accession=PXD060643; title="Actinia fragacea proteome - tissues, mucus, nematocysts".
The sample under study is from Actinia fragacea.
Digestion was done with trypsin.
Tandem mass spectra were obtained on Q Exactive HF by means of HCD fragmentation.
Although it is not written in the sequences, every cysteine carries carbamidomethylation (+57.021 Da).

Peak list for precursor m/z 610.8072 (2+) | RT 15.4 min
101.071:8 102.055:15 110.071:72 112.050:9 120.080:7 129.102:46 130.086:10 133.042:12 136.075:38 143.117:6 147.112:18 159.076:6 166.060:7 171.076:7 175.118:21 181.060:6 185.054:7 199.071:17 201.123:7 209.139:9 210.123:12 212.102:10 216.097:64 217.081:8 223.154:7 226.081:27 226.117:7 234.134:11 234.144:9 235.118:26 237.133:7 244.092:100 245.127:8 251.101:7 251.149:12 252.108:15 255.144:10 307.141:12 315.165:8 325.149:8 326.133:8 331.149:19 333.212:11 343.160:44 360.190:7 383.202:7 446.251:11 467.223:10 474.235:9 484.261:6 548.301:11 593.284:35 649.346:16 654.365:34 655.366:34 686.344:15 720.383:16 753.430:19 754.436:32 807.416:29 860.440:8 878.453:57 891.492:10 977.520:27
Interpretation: NEVASATSQVSK
Confidence in the match: 99%
Runners-up: n/a
Explained intensity: 47% | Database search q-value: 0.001 | From protein: CAP-Gly domain-containing linker protein 1-like (LOC116296118, A0A6P8I5A1) | Precursor neutral mass: 1219.600 Da | Order not fixed by the main ion series: N1-E2, S8-Q9
Fragment assignments: {"101.071": "imm. Q", "102.055": "imm. E", "129.102": "y1-H2O", "130.086": "y1-NH3", "147.112": "y1", "159.076": "AS internal", "216.097": "a2", "226.081": "b2-H2O", "234.144": "y2", "244.092": "b2", "315.165": "a3", "325.149": "b3-H2O", "326.133": "b3-NH3", "333.212": "y3", "343.160": "b3", "548.301": "y5", "649.346": "y6", "720.383": "y7", "807.416": "y8", "860.440": "y9-H2O", "878.453": "y9", "977.520": "y10"}